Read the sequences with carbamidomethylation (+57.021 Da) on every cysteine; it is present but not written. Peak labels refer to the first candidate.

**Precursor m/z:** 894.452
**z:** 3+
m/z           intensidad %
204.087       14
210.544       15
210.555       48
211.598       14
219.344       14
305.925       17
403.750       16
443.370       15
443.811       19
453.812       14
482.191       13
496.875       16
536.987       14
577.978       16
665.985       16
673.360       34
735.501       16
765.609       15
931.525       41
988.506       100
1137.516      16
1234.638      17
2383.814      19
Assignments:
| m/z | ion |
|---|---|
| 673.36 | y5 |
| 988.51 | y8 |
| 1234.64 | y10 |
| 931.53 | b9 |
Hits:
- AGKYDALLVAADSGDFVDTVEQQIR | tentative, 60%
Measured neutral mass: 2680.334 Da

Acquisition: The biological material was derived from Nitrososphaera viennensis EN76. Protein cleavage by trypsin. Instrument | Q Exactive HF. Note that fragments of known charge are reported as if singly charged.